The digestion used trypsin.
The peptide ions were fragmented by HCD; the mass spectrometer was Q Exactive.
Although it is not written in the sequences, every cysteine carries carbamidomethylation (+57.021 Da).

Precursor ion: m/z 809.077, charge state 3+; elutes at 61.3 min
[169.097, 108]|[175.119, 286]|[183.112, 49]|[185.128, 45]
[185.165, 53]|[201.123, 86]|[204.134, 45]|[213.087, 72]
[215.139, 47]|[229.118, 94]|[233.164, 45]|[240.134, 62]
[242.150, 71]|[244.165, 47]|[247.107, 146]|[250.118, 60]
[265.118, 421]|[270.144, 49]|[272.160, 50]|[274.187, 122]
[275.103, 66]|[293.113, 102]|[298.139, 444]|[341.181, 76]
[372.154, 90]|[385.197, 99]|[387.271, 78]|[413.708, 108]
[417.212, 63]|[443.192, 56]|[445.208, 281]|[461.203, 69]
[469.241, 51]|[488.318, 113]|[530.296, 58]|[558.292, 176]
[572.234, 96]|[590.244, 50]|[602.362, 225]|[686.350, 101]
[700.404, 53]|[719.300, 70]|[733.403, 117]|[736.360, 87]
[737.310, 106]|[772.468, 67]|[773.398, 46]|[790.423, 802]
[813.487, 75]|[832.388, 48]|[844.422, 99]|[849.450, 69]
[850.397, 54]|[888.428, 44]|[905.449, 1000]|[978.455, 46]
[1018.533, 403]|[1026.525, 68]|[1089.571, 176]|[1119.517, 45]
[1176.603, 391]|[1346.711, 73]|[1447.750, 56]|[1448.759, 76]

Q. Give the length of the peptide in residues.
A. Number of residues: 22.

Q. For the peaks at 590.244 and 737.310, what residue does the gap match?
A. The gap equals 147.066 and corresponds to phenylalanine (F), which has a residue mass of 147.068.

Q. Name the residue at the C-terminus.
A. Residue: arginine (R).

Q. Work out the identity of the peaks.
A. 169.097 = internal PA; 175.119 = y1; 183.112 = internal IS-18; 185.128 = internal AI; 201.123 = internal IS; 215.139 = internal TL; 229.118 = internal ID; 242.150 = internal IQ; 265.118 = a2; 272.160 = internal TGI; 274.187 = y2; 275.103 = b2-18; 293.113 = b2; 298.139 = internal PAE; 372.154 = b3-18; 387.271 = y3; 443.192 = b4-18; 445.208 = internal PAEF; 461.203 = b4; 488.318 = y4; 558.292 = internal PAEFI; 572.234 = b5-18; 590.244 = b5; 602.362 = y5; 686.350 = internal PAEFIQ; 719.300 = b6-18; 733.403 = y6; 737.310 = b6; 773.398 = y7-17; 790.423 = y7; 832.388 = b7-18; 850.397 = b7; 888.428 = y8-17; 905.449 = y8; 978.455 = b8; 1018.533 = y9; 1089.571 = y10; 1176.603 = y11; 1346.711 = y13; 1447.750 = y14; 1448.759 = y14 isotope

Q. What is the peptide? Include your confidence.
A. EYPAEFIQTGISAIDGMNTLVR
Posterior probability: 0.99